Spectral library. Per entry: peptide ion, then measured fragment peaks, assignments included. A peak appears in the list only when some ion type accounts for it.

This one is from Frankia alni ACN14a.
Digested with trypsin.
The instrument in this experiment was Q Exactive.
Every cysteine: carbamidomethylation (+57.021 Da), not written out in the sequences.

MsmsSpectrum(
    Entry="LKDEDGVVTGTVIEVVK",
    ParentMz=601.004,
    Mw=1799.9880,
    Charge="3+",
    data={129.10: (57, "y1-H2O"), 130.09: (11, "y1-NH3"), 131.08: (6, "int(TG-CO)"), 147.11: (18, "y1"), 159.08: (13, "int(TG)"), 173.13: (23, "y3++"), 183.11: (9, "int(VT-H2O)"), 201.12: (21, "int(VT)"), 215.14: (6, "int(IE-CO)"), 229.12: (6, "int(EV)"), 242.11: (8, "int(TGT-H2O)"), 242.19: (11, "b2"), 243.13: (15, "int(IE)"), 244.13: (6, "int(KD)"), 245.08: (7, "int(DE)"), 246.18: (19, "y2"), 260.12: (6, "int(TGT)"), 272.12: (10, "int(DGV)"), 342.20: (21, "int(VIE)"), 345.25: (21, "y3"), 357.21: (8, "b3"), 359.19: (6, "int(VTGT)"), 401.17: (7, "int(EDGV)"), 413.75: (12, "y8-H2O++"), 417.13: (12, "int(DEDG)"), 441.27: (10, "int(VIEV)"), 443.25: (7, "int(TVIE)"), 456.28: (6, "y4-H2O"), 464.28: (17, "y9-H2O++"), 474.29: (31, "y4"), 486.25: (8, "b4"), 488.20: (16, "int(KDED)"), 587.38: (68, "y5"), 658.30: (22, "b6"), 686.45: (35, "y6"), 729.38: (15, "a7"), 739.36: (21, "b7-H2O"), 757.37: (100, "b7"), 787.50: (29, "y7"), 826.50: (22, "y8-H2O"), 844.52: (65, "y8"), 856.44: (33, "b8"), 927.55: (35, "y9-H2O"), 945.56: (65, "y9"), 1026.62: (13, "y10-H2O"), 1044.63: (10, "y10")}
)
How sure: near certain

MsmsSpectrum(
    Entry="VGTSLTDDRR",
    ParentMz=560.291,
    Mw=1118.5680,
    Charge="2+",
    data={86.10: (16, "imm. L/I"), 112.09: (17, "imm. R-NH3"), 129.10: (25, "a2"), 157.10: (20, "b2"), 158.09: (12, "y1-NH3"), 159.08: (6, "int(GT)"), 175.12: (100, "y1"), 189.09: (5, "int(TS)"), 258.14: (5, "b3"), 313.21: (14, "y2-H2O"), 314.19: (5, "y2-NH3"), 327.17: (14, "b4-H2O"), 331.22: (75, "y2"), 345.18: (5, "b4"), 388.21: (5, "y6++"), 428.23: (4, "y3-H2O"), 429.22: (5, "y3-NH3"), 431.72: (13, "y7++"), 446.24: (13, "y3"), 482.25: (26, "y8++"), 501.75: (5, "y9-H2O++"), 510.76: (31, "y9++"), 541.29: (3, "b6-H2O"), 543.26: (18, "y4-H2O"), 544.25: (5, "y4-NH3"), 551.29: (54, "prec-H2O++"), 644.31: (4, "y5-H2O"), 645.29: (20, "y5-NH3"), 758.37: (6, "y6-NH3"), 771.36: (4, "b8-H2O"), 789.36: (16, "b8"), 845.41: (10, "y7-NH3"), 1003.47: (11, "y9-NH3")}
)
How sure: near certain

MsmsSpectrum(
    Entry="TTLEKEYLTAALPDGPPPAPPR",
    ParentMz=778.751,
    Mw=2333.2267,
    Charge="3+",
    data={175.12: (11, "y1"), 185.09: (6, "b2-H2O"), 203.10: (7, "b2"), 213.09: (8, "int(PD)"), 270.11: (9, "int(PDG)"), 317.69: (8, "y6++"), 366.21: (13, "y7++"), 369.22: (18, "y3"), 491.76: (4, "y10-H2O++"), 500.76: (22, "y10++"), 531.28: (6, "b9-H2O++"), 537.32: (14, "y5"), 540.28: (5, "b9++"), 557.31: (4, "y11++"), 566.80: (9, "b10-H2O++"), 575.80: (4, "b10++"), 634.37: (22, "y6"), 702.37: (4, "b6"), 731.42: (16, "y7"), 788.44: (51, "y8"), 865.43: (5, "b7"), 903.47: (12, "y9"), 978.51: (10, "b8"), 982.51: (5, "y10-H2O"), 1000.52: (100, "y10"), 1079.56: (4, "b9"), 1203.63: (8, "b11-H2O"), 1221.63: (11, "b11"), 1334.73: (4, "b12")}
)
How sure: near certain

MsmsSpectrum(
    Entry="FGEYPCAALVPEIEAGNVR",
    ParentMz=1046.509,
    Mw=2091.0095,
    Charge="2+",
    data={175.12: (5, "y1"), 186.12: (3, "int(NV-CO)"), 187.07: (1, "int(GE)"), 205.10: (9, "b2"), 214.12: (3, "int(NV)"), 230.10: (3, "int(PC-CO)"), 258.09: (9, "int(PC)"), 293.11: (3, "int(EY)"), 303.11: (2, "int(CAA)"), 306.15: (2, "a3"), 329.13: (13, "int(PCA)"), 334.14: (20, "b3"), 350.13: (4, "int(GEY)"), 400.16: (14, "int(PCAA)"), 445.25: (2, "y4"), 469.21: (4, "a4"), 497.20: (4, "b4"), 513.25: (16, "int(PCAAL)"), 516.29: (6, "y5"), 612.32: (10, "int(PCAALV)"), 645.33: (4, "y6"), 758.42: (5, "y7"), 798.42: (2, "y15++"), 887.47: (2, "y8"), 896.36: (2, "b8"), 967.48: (3, "y9-NH3"), 984.51: (100, "y9"), 1009.44: (4, "b9"), 1083.58: (26, "y10"), 1108.52: (2, "b10"), 1196.67: (18, "y11"), 1267.70: (17, "y12"), 1338.74: (10, "y13"), 1498.77: (5, "y14"), 1595.82: (29, "y15")}
)
How sure: near certain

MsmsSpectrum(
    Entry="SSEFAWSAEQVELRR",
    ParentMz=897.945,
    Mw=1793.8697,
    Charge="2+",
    data={157.06: (11, "b2-H2O"), 159.09: (18, "imm. W"), 175.07: (10, "b2"), 175.12: (100, "y1"), 277.12: (12, "int(EF)"), 286.10: (37, "b3-H2O"), 304.11: (38, "b3"), 423.19: (10, "a4"), 433.17: (8, "b4-H2O"), 444.31: (33, "y3"), 451.18: (26, "b4"), 494.22: (11, "a5"), 504.21: (19, "b5-H2O"), 522.22: (35, "b5"), 544.29: (12, "y9++"), 556.32: (12, "y4-NH3"), 573.35: (5, "y4"), 637.34: (25, "y10++"), 672.41: (6, "y5"), 672.85: (15, "y11++"), 708.30: (14, "b6"), 746.39: (70, "y12++"), 783.44: (14, "y6-NH3"), 795.34: (9, "b7"), 800.48: (24, "y6"), 810.91: (17, "y13++"), 888.93: (87, "prec-H2O++"), 912.49: (24, "y7-NH3"), 929.52: (11, "y7"), 983.52: (29, "y8-NH3"), 1000.55: (12, "y8"), 1070.56: (79, "y9-NH3"), 1087.59: (33, "y9"), 1256.64: (54, "y10-NH3"), 1273.67: (25, "y10"), 1327.68: (32, "y11-NH3"), 1344.71: (14, "y11"), 1620.77: (39, "b14")}
)
How sure: near certain

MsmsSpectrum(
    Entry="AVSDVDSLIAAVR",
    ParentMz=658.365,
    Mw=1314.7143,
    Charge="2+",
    data={143.12: (100, "a2"), 157.13: (5, "int(IA-CO)"), 159.11: (2, "int(VS-CO)"), 171.11: (64, "b2"), 175.07: (3, "int(SD-CO)"), 175.12: (26, "y1"), 185.13: (3, "int(IA)"), 187.11: (5, "int(VS)"), 201.12: (3, "int(SL)"), 203.07: (14, "int(SD)"), 215.10: (5, "int(DV)"), 256.17: (7, "int(IAA)"), 258.14: (6, "b3"), 274.19: (4, "y2"), 284.12: (4, "int(VSD-H2O)"), 302.13: (14, "int(VSD)"), 345.22: (10, "y3"), 355.16: (6, "b4-H2O"), 373.17: (17, "b4"), 416.26: (24, "y4"), 417.16: (4, "int(SDVD)"), 444.25: (5, "a5"), 472.24: (3, "b5"), 529.35: (29, "y5"), 642.43: (12, "y6"), 729.46: (37, "y7"), 844.49: (70, "y8"), 943.56: (22, "y9"), 1058.58: (18, "y10"), 1127.61: (4, "y11-H2O"), 1145.62: (65, "y11")}
)
How sure: near certain